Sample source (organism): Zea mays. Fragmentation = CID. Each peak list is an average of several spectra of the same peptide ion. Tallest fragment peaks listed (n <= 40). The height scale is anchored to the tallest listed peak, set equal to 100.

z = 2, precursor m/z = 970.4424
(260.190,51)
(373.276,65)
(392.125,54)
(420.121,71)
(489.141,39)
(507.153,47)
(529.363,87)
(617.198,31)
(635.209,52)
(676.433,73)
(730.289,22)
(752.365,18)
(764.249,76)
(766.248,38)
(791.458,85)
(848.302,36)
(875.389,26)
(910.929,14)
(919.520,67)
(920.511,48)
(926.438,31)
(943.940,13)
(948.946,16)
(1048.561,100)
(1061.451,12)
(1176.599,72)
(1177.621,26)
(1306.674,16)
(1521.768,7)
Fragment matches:
* 260.190 = y2
* 373.276 = y3
* 392.125 = a3
* 420.121 = b3
* 489.141 = b4-H2O
* 507.153 = b4
* 529.363 = y5
* 617.198 = b5-H2O
* 635.209 = b5
* 676.433 = y6
* 752.365 = y13-NH3++
* 764.249 = b6
* 791.458 = y7
* 875.389 = y15-NH3++
* 919.520 = y8
* 920.511 = y8 isotope
* 1048.561 = y9
* 1176.599 = y10
* 1177.621 = y10 isotope
Call: [+42.0106]-MDMSQEQEQDFGVLLK, probability 0.99
Modified residues: acetylation on the N-terminus
Share of listed intensity explained: 84%
Bond coverage: 11 of 15